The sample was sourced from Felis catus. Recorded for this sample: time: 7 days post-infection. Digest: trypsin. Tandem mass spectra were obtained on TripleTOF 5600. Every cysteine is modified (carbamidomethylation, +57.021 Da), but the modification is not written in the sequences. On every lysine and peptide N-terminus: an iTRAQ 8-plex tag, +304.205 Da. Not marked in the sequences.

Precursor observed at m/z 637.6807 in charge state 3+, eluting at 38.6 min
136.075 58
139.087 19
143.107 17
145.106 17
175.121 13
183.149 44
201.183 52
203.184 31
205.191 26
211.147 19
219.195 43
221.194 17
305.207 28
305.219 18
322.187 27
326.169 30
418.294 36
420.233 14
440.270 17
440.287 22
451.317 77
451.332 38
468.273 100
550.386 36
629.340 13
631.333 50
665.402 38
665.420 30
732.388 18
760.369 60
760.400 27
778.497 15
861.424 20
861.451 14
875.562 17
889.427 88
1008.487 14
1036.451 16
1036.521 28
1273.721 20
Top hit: YYEEFPIDVK [near certain]
Modifications: only the fixed ones
Molecular formula: C77[13C]14H135N17[15N]2O25
Mass error: -4.4 ppm
Matched intensity: 49%
Cleavages seen: 9 of 9
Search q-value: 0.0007
Taxon: Felis catus
Annotation: 468.273 is b1; 889.427 is b4; 451.317 is y1; 760.369 is b3; 136.075 is immonium Y; 631.333 is b2; 550.386 is y2; 326.169 is internal-PID; 665.420 is y3; 440.287 is a1; 861.424 is a4; 732.388 is a3; 875.562 is y5; 778.497 is y4